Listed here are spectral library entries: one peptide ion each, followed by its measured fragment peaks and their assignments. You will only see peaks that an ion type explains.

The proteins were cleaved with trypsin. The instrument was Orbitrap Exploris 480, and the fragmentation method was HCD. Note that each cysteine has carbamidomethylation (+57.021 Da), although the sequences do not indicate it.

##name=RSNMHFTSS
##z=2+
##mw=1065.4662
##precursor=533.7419
│ Ion m/z │ RA │ Annotation │
│ 120.082 │ 77 │ imm(F) │
│ 161.093 │ 4 │ int. TS-CO │
│ 189.088 │ 13 │ int. TS │
│ 193.083 │ 13 │ y(2) │
│ 221.130 │ 10 │ int. FT-CO │
│ 249.125 │ 8 │ int. FT │
│ 285.136 │ 5 │ int. HF │
│ 313.647 │ 100 │ b(5)++ │
│ 358.186 │ 7 │ b(3) │
│ 387.181 │ 35 │ b(6)++ │
│ 428.700 │ 27 │ b(7)-H2O++ │
│ 437.705 │ 20 │ b(7)++ │
│ 461.232 │ 20 │ a(4) │
│ 472.219 │ 6 │ b(8)-H2O++ │
│ 481.223 │ 8 │ b(8)++ │
│ 489.227 │ 62 │ b(4) │
│ 598.292 │ 23 │ a(5) │
│ 609.261 │ 4 │ b(5)-NH3 │
│ 626.287 │ 98 │ b(5) │
│ 745.362 │ 17 │ a(6) │
│ 773.356 │ 10 │ b(6) │
P(correct): 99%